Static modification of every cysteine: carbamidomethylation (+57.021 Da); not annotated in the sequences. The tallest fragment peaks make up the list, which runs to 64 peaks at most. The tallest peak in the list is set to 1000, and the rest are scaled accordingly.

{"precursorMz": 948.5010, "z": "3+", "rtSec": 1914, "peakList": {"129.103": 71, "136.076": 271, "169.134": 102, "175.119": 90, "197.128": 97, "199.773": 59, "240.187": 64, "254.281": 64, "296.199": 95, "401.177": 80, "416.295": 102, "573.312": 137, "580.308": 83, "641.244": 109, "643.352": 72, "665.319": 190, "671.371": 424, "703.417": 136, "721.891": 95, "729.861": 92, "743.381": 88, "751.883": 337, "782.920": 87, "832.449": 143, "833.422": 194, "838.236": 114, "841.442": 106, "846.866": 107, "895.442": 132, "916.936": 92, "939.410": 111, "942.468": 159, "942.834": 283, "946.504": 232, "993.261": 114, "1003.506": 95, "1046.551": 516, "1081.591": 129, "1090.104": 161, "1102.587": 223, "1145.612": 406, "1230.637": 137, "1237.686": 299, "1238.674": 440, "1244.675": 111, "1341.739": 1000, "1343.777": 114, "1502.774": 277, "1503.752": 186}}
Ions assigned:
* 1341.739 = y12
* 1046.551 = y9
* 671.371 = y12 2+
* 1145.612 = y10
* 751.883 = b17 2+
* 942.834 = p-NH3 3+
* 1502.774 = b17
* 136.076 = immonium Y
* 946.504 = b10
* 1102.587 = b12
* 833.422 = b9
* 665.319 = b7
* 1090.104 = y22 2+
* 832.449 = y7
* 573.312 = y10 2+
* 1230.637 = b14
* 703.417 = y6
* 1081.591 = y22-NH3 2+
* 1244.675 = y11
* 841.442 = b19-NH3 2+
* 169.134 = internal PV-CO
* 416.295 = y3
* 197.128 = internal PV
* 296.199 = internal PVV
* 1003.506 = b11
* 721.891 = y13 2+
* 175.119 = y1
* 743.381 = b17-NH3 2+
* 580.308 = b13 2+
Top hit: AAYSSGKPAIGVGAGNTPVVVDETADIKR
Posterior probability: 99%
PTMs: none
Chemical formula: C123H203N35O42
Calculated monoisotopic mass: 2842.4825 Da
Error: -0.5 ppm
Intensity explained: 71%
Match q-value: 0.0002
Order not shown by the fragments: A1-K7, P8-A9, G15-N16, V21-D22, T24-D26, I27-K28

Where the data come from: Cleaved with trypsin. Note that the data were acquired on LTQ Orbitrap Elite with HCD fragmentation.